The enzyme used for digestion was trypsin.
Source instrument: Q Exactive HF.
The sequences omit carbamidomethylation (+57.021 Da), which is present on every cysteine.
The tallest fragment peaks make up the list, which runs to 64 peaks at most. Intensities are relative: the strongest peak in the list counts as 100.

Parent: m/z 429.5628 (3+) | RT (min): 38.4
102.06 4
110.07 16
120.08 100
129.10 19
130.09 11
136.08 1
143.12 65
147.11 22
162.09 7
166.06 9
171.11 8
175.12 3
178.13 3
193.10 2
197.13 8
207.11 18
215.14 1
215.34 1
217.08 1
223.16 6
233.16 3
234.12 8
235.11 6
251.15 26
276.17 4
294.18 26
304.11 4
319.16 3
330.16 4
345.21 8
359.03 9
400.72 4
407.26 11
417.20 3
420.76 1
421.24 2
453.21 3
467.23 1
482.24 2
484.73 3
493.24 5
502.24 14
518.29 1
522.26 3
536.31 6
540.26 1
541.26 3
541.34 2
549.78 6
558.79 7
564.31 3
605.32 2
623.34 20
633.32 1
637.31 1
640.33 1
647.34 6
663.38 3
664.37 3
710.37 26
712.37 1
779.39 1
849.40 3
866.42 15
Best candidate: GLLHSDQELFK
Assignment confidence: 0.99
Calculated monoisotopic mass: 1285.6667 Da | Precursor mass error: -0.1 ppm | Share of listed intensity explained: 68% | Bonds covered: 9 of 10 | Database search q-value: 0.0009 | Precursor neutral mass: 1285.667 Da
Matched peaks:
imm. E	102.06
imm. H	110.07
imm. F	120.08
y1-H2O	129.10
y1-NH3	130.09
a2	143.12
y1	147.11
b2	171.11
int LH-CO	223.16
int LH	251.15
y2-H2O	276.17
y2	294.18
y3	407.26
int LHSD	453.21
y8-H2O 2+	493.24
y8 2+	502.24
y4-H2O	518.29
y4	536.31
y9-H2O 2+	549.78
y9 2+	558.79
y5-NH3	647.34
y5	664.37
y6	779.39
y7-NH3	849.40
y7	866.42